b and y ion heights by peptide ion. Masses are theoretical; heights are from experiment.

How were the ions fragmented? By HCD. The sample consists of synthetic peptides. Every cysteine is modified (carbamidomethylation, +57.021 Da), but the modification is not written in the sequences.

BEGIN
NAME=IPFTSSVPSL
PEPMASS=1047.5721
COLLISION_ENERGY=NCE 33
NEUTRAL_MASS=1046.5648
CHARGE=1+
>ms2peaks
934.488: 3 [y_9]
916.477: 3 [b_9]
732.393: 25 [b_7]
633.324: 44 [b_6]
546.292: 27 [b_5]
459.260: 51 [b_4]
415.255: 14 [y_4]
358.213: 41 [b_3]
316.187: 100 [y_3]
219.134: 12 [y_2]
211.144: 47 [b_2]
END

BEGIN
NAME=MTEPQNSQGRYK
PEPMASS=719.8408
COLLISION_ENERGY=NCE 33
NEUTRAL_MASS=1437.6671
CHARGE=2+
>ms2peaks
1307.634: 2 [y_11]
1206.586: 7 [y_10]
1129.505: 2 [b_10]
1077.544: 53 [y_9]
980.491: 7 [y_8]
852.432: 19 [y_7]
738.389: 12 [y_6]
654.321: 6 [y_11²⁺]
651.357: 5 [y_5]
603.797: 9 [y_10²⁺]
539.275: 100 [y_9²⁺]
523.299: 7 [y_4]
490.749: 4 [y_8²⁺]
362.138: 4 [b_3]
310.176: 3 [y_2]
233.095: 9 [b_2]
147.113: 2 [y_1]
END

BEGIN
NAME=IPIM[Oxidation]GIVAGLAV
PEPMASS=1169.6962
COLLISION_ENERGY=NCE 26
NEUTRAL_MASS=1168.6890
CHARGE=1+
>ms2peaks
1056.612: 9 [y_11]
1052.617: 75 [b_11]
981.580: 100 [b_10]
959.559: 2 [y_10]
868.496: 64 [b_9]
846.475: 8 [y_9]
811.475: 68 [b_8]
740.438: 79 [b_7]
699.440: 3 [y_8]
642.419: 2 [y_7]
641.369: 58 [b_6]
529.334: 4 [y_6]
528.285: 40 [b_5]
471.264: 11 [b_4]
430.266: 2 [y_5]
324.228: 1 [b_3]
211.144: 2 [b_2]
END

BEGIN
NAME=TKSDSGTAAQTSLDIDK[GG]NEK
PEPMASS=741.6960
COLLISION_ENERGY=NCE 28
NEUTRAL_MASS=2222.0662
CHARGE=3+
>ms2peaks
1476.718: 3 [b_15]
1475.734: 3 [y_12]
1404.697: 5 [y_11]
1363.634: 9 [b_14]
1276.638: 41 [y_10]
1175.590: 44 [y_9]
1135.523: 12 [b_12]
1088.558: 46 [y_8]
1048.491: 13 [b_11]
1038.988: 3 [b_19²⁺]
997.469: 31 [y_18²⁺]
975.474: 100 [y_7]
953.953: 4 [y_17²⁺]
947.443: 27 [b_10]
917.445: 5 [b_17²⁺]
896.440: 7 [y_16²⁺]
860.447: 36 [y_6]
852.924: 3 [y_15²⁺]
824.413: 3 [y_14²⁺]
819.384: 30 [b_9]
773.889: 5 [y_13²⁺]
748.347: 35 [b_8]
747.363: 54 [y_5]
738.862: 6 [b_15²⁺]
702.852: 5 [y_11²⁺]
682.320: 15 [b_14²⁺]
677.310: 11 [b_7]
638.823: 14 [y_10²⁺]
632.336: 21 [y_4]
624.807: 3 [b_13²⁺]
588.299: 13 [y_9²⁺]
576.262: 3 [b_6]
568.265: 6 [b_12²⁺]
544.783: 10 [y_8²⁺]
524.749: 17 [b_11²⁺]
488.241: 7 [y_7²⁺]
474.225: 15 [b_10²⁺]
432.209: 5 [b_4]
430.727: 9 [y_6²⁺]
410.196: 12 [b_9²⁺]
390.198: 11 [y_3]
374.677: 4 [b_8²⁺]
317.182: 3 [b_3]
316.672: 2 [y_4²⁺]
276.155: 3 [y_2]
230.150: 27 [b_2]
147.113: 5 [y_1]
END

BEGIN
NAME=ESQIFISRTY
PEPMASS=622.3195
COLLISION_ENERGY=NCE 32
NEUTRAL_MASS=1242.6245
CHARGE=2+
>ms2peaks
1027.557: 4 [y_8]
961.510: 2 [b_8]
899.499: 32 [y_7]
786.414: 100 [y_6]
639.346: 41 [y_5]
526.262: 36 [y_4]
458.225: 4 [b_4]
439.230: 5 [y_3]
345.140: 15 [b_3]
283.129: 3 [y_2]
217.082: 1 [b_2]
182.081: 4 [y_1]
END

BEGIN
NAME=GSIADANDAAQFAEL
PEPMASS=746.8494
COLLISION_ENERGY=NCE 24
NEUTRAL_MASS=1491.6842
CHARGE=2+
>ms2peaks
1361.597: 17 [b_14]
1235.554: 10 [y_12]
1232.554: 43 [b_13]
1161.517: 45 [b_12]
1049.490: 12 [y_10]
1014.449: 100 [b_11]
978.453: 14 [y_9]
886.390: 31 [b_10]
815.353: 24 [b_9]
749.383: 17 [y_7]
744.316: 24 [b_8]
678.346: 17 [y_6]
607.309: 55 [y_5]
515.246: 29 [b_6]
479.250: 50 [y_4]
444.209: 29 [b_5]
329.182: 62 [b_4]
261.145: 86 [y_2]
258.145: 60 [b_3]
132.102: 50 [y_1]
END